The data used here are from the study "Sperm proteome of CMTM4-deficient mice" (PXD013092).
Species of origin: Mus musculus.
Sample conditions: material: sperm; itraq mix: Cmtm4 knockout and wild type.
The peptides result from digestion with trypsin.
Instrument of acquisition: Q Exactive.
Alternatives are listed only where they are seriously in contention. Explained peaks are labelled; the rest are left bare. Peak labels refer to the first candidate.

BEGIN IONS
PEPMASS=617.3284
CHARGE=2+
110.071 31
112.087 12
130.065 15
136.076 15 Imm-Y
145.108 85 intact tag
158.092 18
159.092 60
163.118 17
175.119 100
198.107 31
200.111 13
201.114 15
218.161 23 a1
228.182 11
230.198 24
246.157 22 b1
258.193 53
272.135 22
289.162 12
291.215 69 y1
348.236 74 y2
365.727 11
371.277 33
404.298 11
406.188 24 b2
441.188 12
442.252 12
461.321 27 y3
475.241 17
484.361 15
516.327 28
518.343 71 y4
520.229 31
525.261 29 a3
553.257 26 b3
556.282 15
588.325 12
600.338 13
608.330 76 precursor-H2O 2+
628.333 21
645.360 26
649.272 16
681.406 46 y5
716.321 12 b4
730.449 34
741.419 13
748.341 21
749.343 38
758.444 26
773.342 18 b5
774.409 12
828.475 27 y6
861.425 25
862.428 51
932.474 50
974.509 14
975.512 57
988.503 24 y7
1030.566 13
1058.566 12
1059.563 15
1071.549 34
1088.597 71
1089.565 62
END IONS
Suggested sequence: [+144.1021]-TC[+57.0215]FYGLGK[+144.1021]
Confidence in the match: near certain
Modifications: an iTRAQ 4-plex tag on the N-terminus, carbamidomethylation on C2 and an iTRAQ 4-plex tag on K8
Calculated mass: 1232.6467 Da
Precursor error: -3.6 ppm
Explained intensity: 35%
Bond coverage: 7 of 7
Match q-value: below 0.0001
Protein: Beta-defensin (Defb28, Q3V2L0)
Protein's organism: Mus musculus
Precursor neutral mass: 1232.642 Da